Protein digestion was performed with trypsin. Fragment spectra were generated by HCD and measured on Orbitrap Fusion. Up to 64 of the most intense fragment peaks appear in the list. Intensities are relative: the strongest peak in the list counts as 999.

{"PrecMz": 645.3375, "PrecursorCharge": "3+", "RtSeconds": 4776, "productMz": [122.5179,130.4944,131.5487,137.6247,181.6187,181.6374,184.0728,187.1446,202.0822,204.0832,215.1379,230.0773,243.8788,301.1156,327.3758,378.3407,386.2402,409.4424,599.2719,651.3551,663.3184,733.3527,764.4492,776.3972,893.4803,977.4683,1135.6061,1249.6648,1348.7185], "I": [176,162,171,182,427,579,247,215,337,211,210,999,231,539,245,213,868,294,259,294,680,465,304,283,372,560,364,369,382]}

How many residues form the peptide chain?
Its length is 18 residues.

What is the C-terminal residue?
Residue: lysine (K).

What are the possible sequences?
NDAATIVNELEIQHPAAK
Estimated confidence: 99%

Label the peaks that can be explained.
b2 = 230.0773; y4 = 386.2402; b3 = 301.1156; y12 = 1348.7185; y8 = 893.4803; y11 = 1249.6648; y10 = 1135.6061; a2 = 202.0822; y7 = 764.4492; y6 = 651.3551; int(TI-CO) = 187.1446; int(TI) = 215.1379

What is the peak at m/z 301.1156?
m/z 301.1156 is identified as b3, representing the first 3 residues (NDA), charge 1+.

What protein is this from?
T-complex protein 1 subunit theta (CCT8, Q94K05), residues 67 to 84.

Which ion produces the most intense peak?
The annotation at m/z 230.0773 is b2, which stands for the first 2 residues (ND), charge 1+.